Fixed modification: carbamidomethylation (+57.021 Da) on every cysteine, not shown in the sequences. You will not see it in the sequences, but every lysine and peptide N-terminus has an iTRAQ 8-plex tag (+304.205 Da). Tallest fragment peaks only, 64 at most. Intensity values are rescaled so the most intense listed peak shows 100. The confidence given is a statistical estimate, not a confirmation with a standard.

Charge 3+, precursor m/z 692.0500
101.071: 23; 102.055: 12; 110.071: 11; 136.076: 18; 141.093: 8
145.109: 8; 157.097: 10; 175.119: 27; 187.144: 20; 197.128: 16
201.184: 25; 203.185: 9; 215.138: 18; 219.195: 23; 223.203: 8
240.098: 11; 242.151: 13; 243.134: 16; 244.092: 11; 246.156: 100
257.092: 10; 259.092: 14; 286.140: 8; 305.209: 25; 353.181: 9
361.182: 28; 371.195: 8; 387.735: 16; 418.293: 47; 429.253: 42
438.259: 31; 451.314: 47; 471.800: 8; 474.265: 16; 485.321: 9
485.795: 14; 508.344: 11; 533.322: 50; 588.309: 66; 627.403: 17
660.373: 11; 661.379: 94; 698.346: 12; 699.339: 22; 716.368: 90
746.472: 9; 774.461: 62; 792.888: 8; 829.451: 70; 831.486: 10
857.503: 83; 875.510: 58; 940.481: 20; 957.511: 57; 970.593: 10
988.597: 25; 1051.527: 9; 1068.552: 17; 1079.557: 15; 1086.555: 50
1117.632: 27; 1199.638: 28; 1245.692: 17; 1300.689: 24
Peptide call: LDQLTLEQLQNIDAR
Probability correct: 99%
Other possibilities: -
Molecular formula: C82[13C]7H152N25[15N]O30; Monoisotopic mass: 2073.1373 Da; Cleavages seen: 14 of 14; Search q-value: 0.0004; Organism: Phaeodactylum tricornutum; Order taken from the database: none
Interpreted peaks: 175.12 = y1 | 246.16 = y2 | 361.18 = y3 | 474.27 = y4 | 588.31 = y5 | 716.37 = y6 | 829.45 = y7 | 957.51 = y8 | 1086.56 = y9 | 1199.64 = y10 | 1300.69 = y11 | 418.29 = b1 | 533.32 = b2 | 661.38 = b3 | 774.46 = b4 | 875.51 = b5 | 988.60 = b6 | 1117.63 = b7 | 1245.69 = b8 | 286.14 = y5-NH3++ | 698.35 = y6-H2O | 699.34 = y6-NH3 | 940.48 = y8-NH3 | 1068.55 = y9-H2O | 857.50 = b5-H2O | 970.59 = b6-H2O | 746.47 = a4 | 187.14 = int. LT-CO | 197.13 = int. LT-H2O | 215.14 = int. LT | 242.15 = int. QL | 243.13 = int. LE | 244.09 = int. DQ | 101.07 = imm. Q | 102.06 = imm. E

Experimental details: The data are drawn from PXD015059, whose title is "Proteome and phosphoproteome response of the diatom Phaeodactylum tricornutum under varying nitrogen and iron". This one is from Phaeodactylum tricornutum. Sample details: material: cells. Digestion enzyme: trypsin. Run on LTQ Orbitrap Velos.